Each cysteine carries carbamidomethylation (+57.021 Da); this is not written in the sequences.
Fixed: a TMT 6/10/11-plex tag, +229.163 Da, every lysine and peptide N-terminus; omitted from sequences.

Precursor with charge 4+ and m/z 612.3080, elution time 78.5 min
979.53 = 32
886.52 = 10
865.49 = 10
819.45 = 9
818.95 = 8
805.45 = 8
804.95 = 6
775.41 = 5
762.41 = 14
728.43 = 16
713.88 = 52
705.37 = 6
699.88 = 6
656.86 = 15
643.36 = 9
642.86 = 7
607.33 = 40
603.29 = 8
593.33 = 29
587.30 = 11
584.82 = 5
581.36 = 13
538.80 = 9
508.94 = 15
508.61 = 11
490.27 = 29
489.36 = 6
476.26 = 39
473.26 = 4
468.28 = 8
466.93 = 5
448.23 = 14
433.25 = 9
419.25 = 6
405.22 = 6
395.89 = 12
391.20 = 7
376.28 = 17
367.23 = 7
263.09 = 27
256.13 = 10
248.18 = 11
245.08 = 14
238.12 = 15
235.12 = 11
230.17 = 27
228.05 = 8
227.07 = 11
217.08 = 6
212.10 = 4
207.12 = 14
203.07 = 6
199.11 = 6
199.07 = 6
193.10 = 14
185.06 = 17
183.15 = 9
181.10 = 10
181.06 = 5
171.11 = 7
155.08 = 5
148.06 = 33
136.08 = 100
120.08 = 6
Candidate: HTLFHNPHVNPLPTGYEDE - very high
Elemental formula: C108[13C]4H161N28[15N]O33; Monoisotopic mass: 2445.1916 Da; Intensity explained: 71%; Cleavages seen: 14 of 18; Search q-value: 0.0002; Precursor neutral mass: 2445.203 Da; Residues the ladder does not order: P13-E17
Fragment assignments: 120.08 -> imm(F), 136.08 -> imm(Y), 148.06 -> y1, 171.11 -> int(PT-CO), 181.10 -> int(PT-H2O), 199.11 -> int(PT), 207.12 -> int(PH-CO), 212.10 -> int(NP), 230.17 -> cleaved tag, 235.12 -> int(PH), 238.12 -> int(PTG-H2O), 245.08 -> y2-H2O, 256.13 -> int(PTG), 263.09 -> y2, 367.23 -> b1, 405.22 -> b8^3+, 433.25 -> b5^2+, 448.23 -> int(NPHV), 468.28 -> b2, 476.26 -> b10^3+, 490.27 -> b6^2+, 508.61 -> b11^3+, 508.94 -> b11^3+ M+1, 538.80 -> b7^2+, 581.36 -> b3, 607.33 -> b8^2+, 656.86 -> b9^2+, 705.37 -> b10-NH3^2+, 713.88 -> b10^2+, 728.43 -> b4, 762.41 -> b11^2+, 818.95 -> b12^2+, 819.45 -> b12^2+ M+1, 865.49 -> b5, 979.53 -> b6

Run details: Taxonomy: Mus musculus. Peptides were produced with trypsin as the protease. The peptides were measured on Orbitrap Fusion Lumos.